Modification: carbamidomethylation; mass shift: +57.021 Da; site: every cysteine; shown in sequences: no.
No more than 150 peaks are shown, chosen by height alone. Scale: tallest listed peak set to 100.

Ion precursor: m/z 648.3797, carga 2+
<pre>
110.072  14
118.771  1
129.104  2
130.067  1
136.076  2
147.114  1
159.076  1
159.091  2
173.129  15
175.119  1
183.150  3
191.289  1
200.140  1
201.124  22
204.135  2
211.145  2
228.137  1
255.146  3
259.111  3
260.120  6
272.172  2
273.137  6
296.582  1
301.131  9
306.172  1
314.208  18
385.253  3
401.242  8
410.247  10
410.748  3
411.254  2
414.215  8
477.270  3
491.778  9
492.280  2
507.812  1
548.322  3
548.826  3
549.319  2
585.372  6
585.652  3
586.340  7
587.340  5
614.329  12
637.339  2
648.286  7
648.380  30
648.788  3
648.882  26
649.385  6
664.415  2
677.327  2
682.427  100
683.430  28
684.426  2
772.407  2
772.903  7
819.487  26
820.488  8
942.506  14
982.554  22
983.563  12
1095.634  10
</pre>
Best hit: SIIYHPSILPR [about even]; else SIIYHPSLLPR [about even]
Precursor neutral mass: 1294.745 Da
Interpreted peaks under the best match: 110.072 (imm(H)), 136.076 (imm(Y)), 173.129 (a_2), 175.119 (y_1), 183.150 (int LP-CO), 201.124 (b_2), 211.145 (int LP), 255.146 (y_2-NH3), 272.172 (y_2), 273.137 (int YH-CO), 301.131 (int YH), 314.208 (b_3), 385.253 (y_3), 401.242 (y_7-H2O++), 410.247 (y_7++), 410.748 (y_7++ iso1), 411.254 (y_7++ iso2), 414.215 (int IYH), 477.270 (b_4), 491.778 (y_8++), 492.280 (y_8++ iso1), 548.322 (y_9++), 548.826 (y_9++ iso1), 585.372 (y_5), 586.340 (a_5), 587.340 (a_5 iso1), 614.329 (b_5), 648.380 (p++), 648.882 (p++ iso1), 649.385 (p++ iso2), 664.415 (y_6-H2O), 682.427 (y_6), 683.430 (y_6 iso1), 819.487 (y_7), 820.488 (y_7 iso1), 982.554 (y_8), 983.563 (y_8 iso1), 1095.634 (y_9)

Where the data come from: The sample under study is from Homo sapiens. Spectra were acquired by HCD fragmentation.